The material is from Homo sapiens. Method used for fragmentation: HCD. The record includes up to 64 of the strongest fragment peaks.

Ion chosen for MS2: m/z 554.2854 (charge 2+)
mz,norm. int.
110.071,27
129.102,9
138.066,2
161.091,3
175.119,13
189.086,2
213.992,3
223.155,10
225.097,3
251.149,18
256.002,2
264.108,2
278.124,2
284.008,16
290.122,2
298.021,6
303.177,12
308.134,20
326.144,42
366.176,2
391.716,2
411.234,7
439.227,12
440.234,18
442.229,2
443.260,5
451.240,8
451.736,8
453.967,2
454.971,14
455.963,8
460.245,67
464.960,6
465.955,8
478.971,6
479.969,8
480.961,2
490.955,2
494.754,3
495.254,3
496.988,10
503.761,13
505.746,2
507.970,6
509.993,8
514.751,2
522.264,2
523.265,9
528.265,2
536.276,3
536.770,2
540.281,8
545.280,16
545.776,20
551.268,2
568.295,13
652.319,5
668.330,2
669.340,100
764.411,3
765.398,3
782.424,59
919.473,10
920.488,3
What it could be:
- STHLTQHQR	0.99
Molecular formula: C45H74N18O15
Theoretical neutral mass: 1106.5581 Da
Explained intensity: 74%
Observed mass: 1106.556 Da
Explained peaks: [(175.119, "y1"), (303.177, "y2"), (440.234, "y3"), (568.295, "y4"), (669.340, "y5"), (782.424, "y6"), (391.716, "y6++"), (919.473, "y7"), (460.245, "y7++"), (189.086, "b2"), (326.144, "b3"), (439.227, "b4"), (540.281, "b5"), (668.330, "b6"), (551.268, "y4-NH3"), (652.319, "y5-NH3"), (764.411, "y6-H2O"), (765.398, "y6-NH3"), (451.240, "y7-H2O++"), (451.736, "y7-NH3++"), (308.134, "b3-H2O"), (522.264, "b5-H2O"), (161.091, "a2"), (411.234, "a4"), (545.280, "prec-H2O++"), (545.776, "prec-NH3++"), (223.155, "int. HL-CO"), (251.149, "int. HL"), (110.071, "imm. H")]